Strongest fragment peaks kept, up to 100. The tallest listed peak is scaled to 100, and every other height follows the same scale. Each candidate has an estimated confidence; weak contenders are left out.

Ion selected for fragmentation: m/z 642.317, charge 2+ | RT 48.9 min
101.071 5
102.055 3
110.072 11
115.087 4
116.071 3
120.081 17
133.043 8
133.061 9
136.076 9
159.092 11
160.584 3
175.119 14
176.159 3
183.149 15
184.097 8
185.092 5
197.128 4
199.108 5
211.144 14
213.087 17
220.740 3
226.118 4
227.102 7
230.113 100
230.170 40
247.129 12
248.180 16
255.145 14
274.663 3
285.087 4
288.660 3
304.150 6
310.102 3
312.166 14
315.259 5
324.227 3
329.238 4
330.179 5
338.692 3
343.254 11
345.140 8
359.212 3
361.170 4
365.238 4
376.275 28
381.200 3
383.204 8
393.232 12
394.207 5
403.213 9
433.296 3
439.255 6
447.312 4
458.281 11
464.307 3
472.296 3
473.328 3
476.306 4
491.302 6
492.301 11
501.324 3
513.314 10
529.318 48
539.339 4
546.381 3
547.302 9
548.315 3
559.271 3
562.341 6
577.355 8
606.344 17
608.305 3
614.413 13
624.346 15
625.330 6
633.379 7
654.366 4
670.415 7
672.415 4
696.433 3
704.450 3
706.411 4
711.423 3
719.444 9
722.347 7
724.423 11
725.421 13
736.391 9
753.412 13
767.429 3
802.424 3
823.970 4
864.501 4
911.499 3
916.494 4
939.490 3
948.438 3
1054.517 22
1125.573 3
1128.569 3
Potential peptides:
1. (tmt)-YVNFWDPN	0.99
Chemical formula: C59[13C]4H83N12[15N]O16
Monoisotopic mass: 1282.6185 Da
Backbone bonds with an ion: 7 of 7
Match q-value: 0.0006
Protein: Branched-chain amino acid ABC transporter substrate-binding protein (DQK91_04950, A0A6P1ZNW6)
Protein positions: 365-372
Taxon: Oceanidesulfovibrio marinus
Measured neutral mass: 1282.619 Da
Cleavage: one end was not made by the enzyme
Identified fragments:
| m/z | ion |
|---|---|
| 133.061 | y1 |
| 230.113 | y2 |
| 345.140 | y3 |
| 393.232 | b1 |
| 492.301 | b2 |
| 606.344 | b3 |
| 753.412 | b4 |
| 939.490 | b5 |
| 1054.517 | b6 |
| 213.087 | y2-NH3 |
| 736.391 | b4-NH3 |
| 365.238 | a1 |
| 464.307 | a2 |
| 725.421 | a4 |
| 911.499 | a5 |
| 120.081 | immonium F |
| 136.076 | immonium Y |
| 159.092 | immonium W |
| 230.170 | intact tag |

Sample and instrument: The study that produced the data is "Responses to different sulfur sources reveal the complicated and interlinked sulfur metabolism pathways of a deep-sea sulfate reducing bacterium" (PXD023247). The material is from Oceanidesulfovibrio marinus. A sulfate-reducing bacterium isolated from deep-sea cold seep sediment was grown in sulfate-reducing medium with different added sulfur sources (sulfate, thiosulfate, sulfite, sulfide) or incubated in situ at a cold seep versus the laboratory, and its proteome was compared by TMT-labelled quantitative proteomics. The runs are high-pH reverse-phase fractions of a pooled TMT-labelled peptide mixture. Conditions of this sample: run type: fraction series; strain: CS1; material: cells. Digestion protease: trypsin. Spectra from Q Exactive Plus, fragmentation method HCD.